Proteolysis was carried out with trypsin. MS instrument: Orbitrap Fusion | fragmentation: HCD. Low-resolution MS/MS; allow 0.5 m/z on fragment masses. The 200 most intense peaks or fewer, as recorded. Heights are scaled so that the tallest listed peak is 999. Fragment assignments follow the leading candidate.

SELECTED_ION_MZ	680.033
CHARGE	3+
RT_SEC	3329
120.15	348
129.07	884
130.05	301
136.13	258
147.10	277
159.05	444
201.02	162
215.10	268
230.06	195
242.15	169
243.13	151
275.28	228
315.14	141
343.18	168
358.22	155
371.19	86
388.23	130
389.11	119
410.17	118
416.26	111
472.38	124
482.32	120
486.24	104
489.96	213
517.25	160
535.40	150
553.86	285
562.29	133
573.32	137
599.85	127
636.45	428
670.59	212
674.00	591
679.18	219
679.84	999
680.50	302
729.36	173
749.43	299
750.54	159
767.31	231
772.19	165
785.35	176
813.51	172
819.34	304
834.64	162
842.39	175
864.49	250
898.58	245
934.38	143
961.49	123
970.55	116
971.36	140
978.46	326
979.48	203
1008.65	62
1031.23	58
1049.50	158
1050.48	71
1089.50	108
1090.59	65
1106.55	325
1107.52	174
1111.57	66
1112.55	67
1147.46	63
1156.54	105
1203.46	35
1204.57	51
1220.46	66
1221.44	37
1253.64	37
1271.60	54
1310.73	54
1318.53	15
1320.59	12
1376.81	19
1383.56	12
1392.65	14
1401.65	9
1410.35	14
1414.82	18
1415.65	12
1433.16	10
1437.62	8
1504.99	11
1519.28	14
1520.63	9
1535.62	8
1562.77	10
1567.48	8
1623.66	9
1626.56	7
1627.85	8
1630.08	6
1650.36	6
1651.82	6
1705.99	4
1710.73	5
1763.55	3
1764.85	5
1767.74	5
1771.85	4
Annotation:
147.10 y1
275.28 y2
388.23 y3
535.40 y4
636.45 y5
749.43 y6
864.49 y7
978.46 y8
489.96 y8^2
1049.50 y9
1106.55 y10
553.86 y10^2
1253.64 y11
1310.73 y12
834.64 y15^2
898.58 y16^2
371.19 b3
315.14 b5^2
785.35 b7
129.07 y1-18
961.49 y8-17
482.32 b4-18
767.31 b7-18
486.24 b9-18^2
1156.54 b11-18
1271.60 b12-18
215.10 a2
343.18 a3
517.25 y4-18 or y9-17^2
674.00 parent-18^3
120.15 immonium F
750.54 y6 iso1
979.48 y8 iso1
1050.48 y9 iso1
1107.52 y10 iso1
Putative IDs:
#1 ELKEEVGFGANDLTFLKK (0.99)
Molecular formula: C93H148N22O29 | Theoretical neutral mass: 2037.0783 Da | Share of listed intensity explained: 53% | Bond coverage: 15 of 17 | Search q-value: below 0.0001 | Precursor neutral mass: 2037.077 Da | Order not fixed by the main ion series: E1-L2